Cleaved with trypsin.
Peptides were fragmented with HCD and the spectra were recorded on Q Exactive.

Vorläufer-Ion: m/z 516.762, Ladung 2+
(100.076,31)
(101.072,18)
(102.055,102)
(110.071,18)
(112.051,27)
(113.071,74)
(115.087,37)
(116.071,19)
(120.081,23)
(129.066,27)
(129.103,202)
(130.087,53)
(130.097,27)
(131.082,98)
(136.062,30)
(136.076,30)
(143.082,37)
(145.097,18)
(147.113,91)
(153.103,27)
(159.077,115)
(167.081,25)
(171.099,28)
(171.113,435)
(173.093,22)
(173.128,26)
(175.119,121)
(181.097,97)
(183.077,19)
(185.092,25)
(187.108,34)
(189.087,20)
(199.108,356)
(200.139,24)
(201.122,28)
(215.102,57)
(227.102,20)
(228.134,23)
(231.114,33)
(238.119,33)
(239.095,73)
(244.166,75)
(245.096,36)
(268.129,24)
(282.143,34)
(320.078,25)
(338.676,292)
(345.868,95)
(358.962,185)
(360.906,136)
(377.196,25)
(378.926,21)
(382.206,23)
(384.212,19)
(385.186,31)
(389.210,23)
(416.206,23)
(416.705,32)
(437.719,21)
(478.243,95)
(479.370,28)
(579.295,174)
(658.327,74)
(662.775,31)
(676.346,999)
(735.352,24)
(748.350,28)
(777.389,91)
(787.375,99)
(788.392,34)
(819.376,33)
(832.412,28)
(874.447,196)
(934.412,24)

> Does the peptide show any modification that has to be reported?
No modifications to list.

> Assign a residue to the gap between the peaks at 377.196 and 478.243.
The spacing of 101.047 matches threonine (T), whose residue mass is 101.048.

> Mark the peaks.
a2 131.082 | b2 159.077 | int TP-CO 171.113 | y1 175.119 | int TP-H2O 181.097 | int TP 199.108 | a3 228.134 | b3-H2O 238.119 | y6++ 338.676 | y3 377.196 | y8++ 437.719 | y4 478.243 | y5 579.295 | y6-H2O 658.327 | y6 676.346 | y7 777.389 | b8 787.375 | y8 874.447

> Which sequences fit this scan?
GTPTPTTMAR
Conf.: firm, 99%
Close rivals: none in contention

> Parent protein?
Bromodomain-containing protein homolog (Br140, Q7JVP4), residues 1201 to 1210.

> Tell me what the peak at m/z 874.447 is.
m/z 874.447 is assigned as y8, that is, the last 8 residues (PTPTTMAR), charge 1+.